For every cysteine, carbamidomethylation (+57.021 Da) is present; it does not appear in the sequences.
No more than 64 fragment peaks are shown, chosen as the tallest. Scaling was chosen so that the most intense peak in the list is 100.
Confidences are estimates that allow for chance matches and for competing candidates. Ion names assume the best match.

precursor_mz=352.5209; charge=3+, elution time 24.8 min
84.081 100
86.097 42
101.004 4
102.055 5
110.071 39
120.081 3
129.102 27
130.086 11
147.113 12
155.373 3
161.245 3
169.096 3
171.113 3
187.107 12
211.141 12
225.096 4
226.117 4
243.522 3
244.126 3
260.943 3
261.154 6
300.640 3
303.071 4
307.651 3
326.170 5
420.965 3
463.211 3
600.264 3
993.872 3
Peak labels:
* 84.08 = imm K-NH3
* 86.10 = imm L/I
* 110.07 = imm H
* 129.10 = y1-H2O
* 147.11 = y1
* 130.09 = y1-NH3
* 261.15 = y2
* 326.17 = b3-NH3
* 226.12 = b2-H2O
* 225.10 = int HS
* 463.21 = y4
* 300.64 = y5++
* 244.13 = b2
* 600.26 = y5
Top hit: KDVLHSDNK
Confidence: 0.99
Mods: none
Chemical formula: C44H74N14O16
Explained intensity: 80%
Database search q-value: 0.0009
Precursor neutral mass: 1054.541 Da
Cleavage: one end was not made by the enzyme

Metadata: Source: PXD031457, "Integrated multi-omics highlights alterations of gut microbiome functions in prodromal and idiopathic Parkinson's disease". Sample details: organism: human gut metagenome; material: feces. Proteolysis: trypsin. Instrument: Q Exactive HF.